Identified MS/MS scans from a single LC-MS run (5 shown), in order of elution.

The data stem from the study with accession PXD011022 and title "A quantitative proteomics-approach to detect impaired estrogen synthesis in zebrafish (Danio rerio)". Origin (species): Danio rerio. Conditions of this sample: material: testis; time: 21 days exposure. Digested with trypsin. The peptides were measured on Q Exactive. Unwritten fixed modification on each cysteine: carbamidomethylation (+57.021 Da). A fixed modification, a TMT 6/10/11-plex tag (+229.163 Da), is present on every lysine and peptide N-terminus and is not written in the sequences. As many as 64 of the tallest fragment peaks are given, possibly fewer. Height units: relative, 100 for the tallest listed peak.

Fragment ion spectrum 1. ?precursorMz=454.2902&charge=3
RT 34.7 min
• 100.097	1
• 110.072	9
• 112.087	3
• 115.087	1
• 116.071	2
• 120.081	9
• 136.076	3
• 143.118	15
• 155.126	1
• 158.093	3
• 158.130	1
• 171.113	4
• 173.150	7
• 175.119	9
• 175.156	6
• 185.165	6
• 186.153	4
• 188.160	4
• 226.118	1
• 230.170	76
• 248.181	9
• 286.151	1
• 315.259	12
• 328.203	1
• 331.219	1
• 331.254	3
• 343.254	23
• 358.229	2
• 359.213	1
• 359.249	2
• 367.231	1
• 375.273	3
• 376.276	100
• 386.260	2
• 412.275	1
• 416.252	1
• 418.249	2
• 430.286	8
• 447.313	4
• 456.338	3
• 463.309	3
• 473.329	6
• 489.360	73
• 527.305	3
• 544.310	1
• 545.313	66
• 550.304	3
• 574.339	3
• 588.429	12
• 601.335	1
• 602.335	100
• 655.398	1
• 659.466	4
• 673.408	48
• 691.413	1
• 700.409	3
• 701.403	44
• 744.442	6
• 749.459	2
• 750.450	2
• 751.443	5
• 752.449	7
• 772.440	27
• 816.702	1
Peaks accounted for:
- y1+ +K, 376.276
- y2+ +I, 489.360
- y3+ +V, 588.429
- y4+ +A, 659.466
- b1+ +L, 343.254
- b2+ +S, 430.286
- b3+ +D, 545.313
- b4+ +G, 602.335
- b5+ +V, 701.403
- b6+ +A, 772.440
- y1-NH3+, 359.249
- b2-H2O+, 412.275
- b3-H2O+, 527.305
- a1+, 315.259
- a4+, 574.339
- a5+, 673.408
- a6+, 744.442
- internal-VA-CO, 143.118
- internal-VA, 171.113
- cleaved tag, 230.170
Matches:
- LSDGVAVIK isolated at M+1 (confidence 0.99)

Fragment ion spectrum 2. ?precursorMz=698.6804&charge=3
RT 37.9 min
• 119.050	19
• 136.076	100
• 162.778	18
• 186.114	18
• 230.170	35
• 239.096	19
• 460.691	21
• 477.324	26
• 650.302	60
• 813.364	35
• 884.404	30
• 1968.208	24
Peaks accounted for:
- y2+ +TK, 477.324
- b4+, 650.302
- b5+ +Y, 813.364
- b6+ +A, 884.404
- Y immonium, 136.076
- cleaved tag, 230.170
Matches:
- SMSDYALYENPDTK isolated at M+2 (confidence 0.90)

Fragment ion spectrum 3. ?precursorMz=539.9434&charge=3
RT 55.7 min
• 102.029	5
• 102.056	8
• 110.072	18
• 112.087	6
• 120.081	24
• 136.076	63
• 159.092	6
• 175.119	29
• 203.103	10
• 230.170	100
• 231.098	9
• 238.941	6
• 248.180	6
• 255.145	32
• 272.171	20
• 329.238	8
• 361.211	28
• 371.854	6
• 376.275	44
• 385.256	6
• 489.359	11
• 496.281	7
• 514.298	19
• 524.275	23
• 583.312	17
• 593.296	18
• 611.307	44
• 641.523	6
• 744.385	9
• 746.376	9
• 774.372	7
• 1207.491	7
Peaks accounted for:
- y1+ +R, 175.119
- y2+ +P, 272.171
- y3+ +L, 385.256
- y4+ +E, 514.298
- y6+ +TE, 744.385
- b1+ +M, 361.211
- b2+ +Y, 524.275
- b3+ +S, 611.307
- b4+ +Y, 774.372
- y2-NH3+, 255.145
- b3-H2O+, 593.296
- a2+, 496.281
- a3+, 583.312
- a4+, 746.376
- internal-TE-CO, 203.103
- internal-TE, 231.098
- E immonium, 102.056
- R-NH3 immonium, 112.087
- Y immonium, 136.076
- cleaved tag, 230.170
Matches:
- MYSYVTEELPR isolated at M+1 (confidence 0.99)

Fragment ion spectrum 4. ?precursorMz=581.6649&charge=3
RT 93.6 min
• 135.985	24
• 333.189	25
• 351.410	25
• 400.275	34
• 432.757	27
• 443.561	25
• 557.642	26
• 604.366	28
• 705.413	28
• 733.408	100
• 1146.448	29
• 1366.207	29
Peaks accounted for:
- y3+ +ASR, 333.189
- b2+ +GL, 400.275
- b4+ +FG, 604.366
- b5+ +E, 733.408
- b11++, 705.413
Matches:
- GLFGEILEAHLASR isolated at M+1 (confidence 0.85)
- something unlisted (confidence 0.15)

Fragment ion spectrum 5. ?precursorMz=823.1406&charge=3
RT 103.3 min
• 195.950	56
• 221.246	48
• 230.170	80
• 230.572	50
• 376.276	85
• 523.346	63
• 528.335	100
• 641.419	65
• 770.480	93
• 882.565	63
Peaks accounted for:
- y1+ +K, 376.276
- y2+ +F, 523.346
- b3+ +GLQ, 528.335
- b4+ +I, 641.419
- b6+ +QL, 882.565
- cleaved tag, 230.170
Matches:
- GLQIQLYQSAGNLNTLFK isolated at M+1 (confidence 0.90)